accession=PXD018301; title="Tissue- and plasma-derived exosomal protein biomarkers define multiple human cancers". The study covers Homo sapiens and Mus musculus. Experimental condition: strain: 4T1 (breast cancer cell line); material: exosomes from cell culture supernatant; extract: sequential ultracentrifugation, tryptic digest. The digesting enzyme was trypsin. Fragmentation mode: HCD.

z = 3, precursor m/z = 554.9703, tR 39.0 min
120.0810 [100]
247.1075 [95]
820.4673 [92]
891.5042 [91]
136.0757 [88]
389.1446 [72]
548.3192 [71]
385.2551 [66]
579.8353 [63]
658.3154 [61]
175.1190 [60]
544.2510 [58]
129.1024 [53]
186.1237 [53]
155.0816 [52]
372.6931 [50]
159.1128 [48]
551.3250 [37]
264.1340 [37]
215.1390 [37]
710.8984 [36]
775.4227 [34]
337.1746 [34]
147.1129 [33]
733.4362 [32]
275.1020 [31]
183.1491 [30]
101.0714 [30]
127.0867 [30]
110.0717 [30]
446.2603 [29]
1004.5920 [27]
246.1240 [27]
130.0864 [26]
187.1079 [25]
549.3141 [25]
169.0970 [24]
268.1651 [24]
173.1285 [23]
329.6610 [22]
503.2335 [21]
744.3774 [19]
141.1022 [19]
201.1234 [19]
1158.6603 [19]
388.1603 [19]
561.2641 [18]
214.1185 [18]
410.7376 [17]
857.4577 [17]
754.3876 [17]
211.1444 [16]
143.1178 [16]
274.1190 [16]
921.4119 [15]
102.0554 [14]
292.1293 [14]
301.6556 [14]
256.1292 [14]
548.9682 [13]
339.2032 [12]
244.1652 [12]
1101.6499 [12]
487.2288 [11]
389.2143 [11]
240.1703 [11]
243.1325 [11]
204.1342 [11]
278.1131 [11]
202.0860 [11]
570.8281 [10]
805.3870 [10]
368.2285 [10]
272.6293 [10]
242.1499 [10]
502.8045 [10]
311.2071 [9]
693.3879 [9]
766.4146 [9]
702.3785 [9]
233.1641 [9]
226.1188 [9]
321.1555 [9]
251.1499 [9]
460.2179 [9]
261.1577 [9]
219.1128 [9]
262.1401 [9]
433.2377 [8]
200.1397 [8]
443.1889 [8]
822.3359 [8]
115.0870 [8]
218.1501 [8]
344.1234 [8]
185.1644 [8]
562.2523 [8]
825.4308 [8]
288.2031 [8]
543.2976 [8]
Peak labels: {"101.0714": "a1", "127.0867": "internal-GP-CO", "136.0757": "immonium Y", "155.0816": "internal-GP", "175.1190": "y1", "183.1491": "internal-PL-CO", "186.1237": "internal-NV-CO", "211.1444": "internal-PL", "214.1185": "internal-NV", "264.1340": "a2", "268.1651": "internal-GPL", "274.1190": "b2-H2O", "275.1020": "b2-NH3", "278.1131": "internal-YN", "288.2031": "y2", "292.1293": "b2", "339.2032": "internal-GPLA", "368.2285": "y3-NH3", "385.2551": "y3", "388.1603": "b3-H2O", "389.1446": "b3-NH3", "410.7376": "y6++", "446.2603": "y7++", "487.2288": "b4-H2O", "544.2510": "b5-H2O", "548.3192": "y4", "548.9682": "p-H2O+++", "551.3250": "y9++", "570.8281": "y10-H2O++", "579.8353": "y10++", "733.4362": "y5", "754.3876": "b7-H2O", "820.4673": "y6", "825.4308": "b8-H2O", "891.5042": "y7", "1004.5920": "y8", "1101.6499": "y9", "1158.6603": "y10"}
Candidate: QYNVGPLASK(cam)YPLR (90%)
Elemental formula: C76H119N21O21
Matched intensity: 51%
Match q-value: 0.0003
Protein: Fibronectin (Fn1, P11276)
Residues: 1040-1053
Organism: Mus musculus
Neutral mass: 1661.889 Da
Residues the ladder does not order: Q1-Y2, N3-V4